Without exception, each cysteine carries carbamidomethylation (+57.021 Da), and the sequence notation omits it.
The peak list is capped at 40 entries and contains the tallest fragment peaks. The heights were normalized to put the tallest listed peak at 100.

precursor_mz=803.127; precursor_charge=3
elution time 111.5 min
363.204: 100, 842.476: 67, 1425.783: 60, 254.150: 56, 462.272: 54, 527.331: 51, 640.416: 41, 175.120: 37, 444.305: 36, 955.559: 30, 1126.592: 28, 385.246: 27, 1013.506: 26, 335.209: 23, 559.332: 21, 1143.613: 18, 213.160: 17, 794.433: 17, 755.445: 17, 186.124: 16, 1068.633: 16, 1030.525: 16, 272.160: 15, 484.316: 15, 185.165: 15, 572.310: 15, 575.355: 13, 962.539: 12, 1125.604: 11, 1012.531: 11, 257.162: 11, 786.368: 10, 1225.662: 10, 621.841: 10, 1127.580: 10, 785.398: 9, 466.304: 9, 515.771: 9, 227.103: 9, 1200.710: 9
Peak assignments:
175.120	y1
527.331	y5
640.416	y6
755.445	y7
842.476	y8
955.559	y9
1425.783	y13
962.539	y18^2
272.160	b3
385.246	b4
484.316	b5
254.150	b3-H2O
466.304	b5-H2O
185.165	int(VL-CO)
186.124	int(GK)
213.160	int(VL)
227.103	int(PE)
257.162	int(AGK)
Putative peptide: ATVLVIEAGKPEMLISDIPALAR
How sure: 0.99
Other contenders: none
Molecular formula: C108H187N27O32S
Calculated monoisotopic mass: 2406.3556 Da
Bond coverage: 10 of 22
Source protein: Glucose-methanol-choline oxidoreductase N-terminal domain-containing protein (A0A8R1WIU0)
Position in protein: 168-190
Precursor neutral mass: 2406.359 Da
Order not shown by the fragments: A1-V3, I6-K10, P11-L14, P19-A22

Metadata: Taxonomy: Bombyx mori. The sample: material: whole animal; time: pupa, day 3 post-pupation; stage: pupa. Enzyme: trypsin. Note that the data were acquired on Orbitrap Exploris 480 with HCD fragmentation.